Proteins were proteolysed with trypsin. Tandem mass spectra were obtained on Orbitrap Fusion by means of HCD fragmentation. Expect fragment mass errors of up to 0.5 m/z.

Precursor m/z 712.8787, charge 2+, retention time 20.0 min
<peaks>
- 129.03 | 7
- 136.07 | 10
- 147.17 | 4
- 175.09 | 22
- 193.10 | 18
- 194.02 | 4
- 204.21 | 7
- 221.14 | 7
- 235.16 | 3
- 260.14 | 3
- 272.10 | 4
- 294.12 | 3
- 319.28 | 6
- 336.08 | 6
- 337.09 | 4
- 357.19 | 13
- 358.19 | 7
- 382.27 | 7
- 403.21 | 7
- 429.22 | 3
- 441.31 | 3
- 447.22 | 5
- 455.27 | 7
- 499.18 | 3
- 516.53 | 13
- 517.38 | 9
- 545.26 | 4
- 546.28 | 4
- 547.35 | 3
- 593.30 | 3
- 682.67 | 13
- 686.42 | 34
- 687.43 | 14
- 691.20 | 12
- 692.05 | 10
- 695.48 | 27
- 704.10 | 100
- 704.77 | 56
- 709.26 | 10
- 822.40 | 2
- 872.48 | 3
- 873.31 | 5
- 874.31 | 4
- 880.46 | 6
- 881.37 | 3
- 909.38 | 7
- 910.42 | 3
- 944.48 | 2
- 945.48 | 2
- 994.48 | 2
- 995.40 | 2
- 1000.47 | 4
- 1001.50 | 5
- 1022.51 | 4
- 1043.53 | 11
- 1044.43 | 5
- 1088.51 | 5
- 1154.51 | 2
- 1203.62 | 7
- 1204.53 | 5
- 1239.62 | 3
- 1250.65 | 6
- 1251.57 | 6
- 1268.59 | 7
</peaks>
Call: APGRYNLHLGGNR (confidence 0.90)
PTMs: none; Molecular formula: C61H97N23O17; Calculated mass: 1423.7433 Da; Precursor mass error: -0.3 ppm; Bond coverage: 5 of 12; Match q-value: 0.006; Precursor neutral mass: 1423.743 Da; Residues whose order the peaks leave open: A1-R4, N6-H8, G10-N12
Interpreted peaks:
m/z 175.09: y1
m/z 403.21: y4
m/z 880.46: y8
m/z 1043.53: y9
m/z 382.27: b4
m/z 545.26: b5
m/z 909.38: b8
m/z 1022.51: b9
m/z 1250.65: b12
m/z 272.10: y2-17
m/z 499.18: y5-17
m/z 1239.62: y11-17
m/z 704.10: precursor-18^2
m/z 704.77: precursor-17^2
m/z 136.07: imm Y
m/z 881.37: y8 M+1
m/z 910.42: b8 M+1
m/z 1044.43: y9 M+1